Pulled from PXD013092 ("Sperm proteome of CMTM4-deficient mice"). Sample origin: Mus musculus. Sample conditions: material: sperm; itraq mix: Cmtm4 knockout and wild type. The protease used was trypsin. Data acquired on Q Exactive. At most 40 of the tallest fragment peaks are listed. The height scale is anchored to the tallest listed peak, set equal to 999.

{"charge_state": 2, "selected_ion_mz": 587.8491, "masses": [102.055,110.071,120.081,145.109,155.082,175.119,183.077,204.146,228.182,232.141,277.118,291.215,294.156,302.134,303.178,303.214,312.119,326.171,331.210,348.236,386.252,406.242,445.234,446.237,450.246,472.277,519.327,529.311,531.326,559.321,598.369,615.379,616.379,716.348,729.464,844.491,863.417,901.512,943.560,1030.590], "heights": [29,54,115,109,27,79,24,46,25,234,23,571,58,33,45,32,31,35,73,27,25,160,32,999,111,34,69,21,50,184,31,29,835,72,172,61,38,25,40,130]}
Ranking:
* [+144.1021]-TAELPLDK[+144.1021] - 99%
Modifications: an iTRAQ 4-plex tag on the N-terminus and an iTRAQ 4-plex tag on K8 | Chemical formula: C47[13C]6H91N11[15N]2O16 | Precursor error: -1.0 ppm | Share of listed intensity explained: 68% | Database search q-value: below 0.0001 | Protein match: Metal-response element-binding transcription factor 2 (Mtf2, Q02395) | Organism: Mus musculus | Neutral mass: 1173.684 Da | Order taken from the database: T1-E3
Explained peaks:
| m/z | ion |
|---|---|
| 102.055 | Imm-E |
| 145.109 | tag ion |
| 291.215 | y1 |
| 326.171 | PLD internal |
| 406.242 | y2 |
| 446.237 | b3 |
| 519.327 | y3 |
| 531.326 | a4 |
| 559.321 | b4 |
| 598.369 | y4-H2O |
| 616.379 | y4 |
| 729.464 | y5 |